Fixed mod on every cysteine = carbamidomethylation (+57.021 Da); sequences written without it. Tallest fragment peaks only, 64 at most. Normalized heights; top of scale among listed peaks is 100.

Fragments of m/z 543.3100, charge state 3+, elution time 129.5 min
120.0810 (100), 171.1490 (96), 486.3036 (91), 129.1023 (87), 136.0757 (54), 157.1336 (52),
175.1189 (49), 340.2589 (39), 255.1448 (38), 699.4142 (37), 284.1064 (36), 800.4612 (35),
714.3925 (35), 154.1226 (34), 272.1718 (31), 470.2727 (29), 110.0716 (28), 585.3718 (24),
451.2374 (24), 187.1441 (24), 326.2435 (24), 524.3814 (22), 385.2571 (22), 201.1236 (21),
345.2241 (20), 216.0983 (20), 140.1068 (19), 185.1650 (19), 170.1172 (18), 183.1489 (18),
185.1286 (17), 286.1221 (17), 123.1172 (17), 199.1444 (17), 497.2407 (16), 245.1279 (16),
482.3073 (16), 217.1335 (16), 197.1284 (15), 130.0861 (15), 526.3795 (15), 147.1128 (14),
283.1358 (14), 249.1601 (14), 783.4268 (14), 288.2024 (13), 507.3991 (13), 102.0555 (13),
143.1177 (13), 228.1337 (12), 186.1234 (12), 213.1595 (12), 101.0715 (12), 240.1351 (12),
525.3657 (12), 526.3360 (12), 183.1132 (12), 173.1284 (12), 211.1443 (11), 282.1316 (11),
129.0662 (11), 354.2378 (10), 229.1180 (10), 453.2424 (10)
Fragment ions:
mz,ion
175.1189,y1
272.1718,y2
385.2571,y3
486.3036,y4
585.3718,y5
699.4142,y6
800.4612,y7
470.2727,b4
714.3925,b6
255.1448,y2-NH3
453.2424,b4-NH3
120.0810,imm F
Top candidate: KNNLPFLTNVTLPR at M+1 (moderate); else KNN[Deamidated]LPFLTNVTLPR (very weak); else KN[Deamidated]NLPFLTNVTLPR (very weak)
Protein's organism: Homo sapiens; Neutral mass: 1626.908 Da (M+1 peak)

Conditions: The sample is from Homo sapiens. Conditions of this sample: material: peripheral blood mononuclear cells; treatment: inflammatory stimulation; extract: nuclear proteins; method: Q Exactive LC-MS/MS. Peptides were generated by digestion with trypsin. Fragment ions were generated by HCD.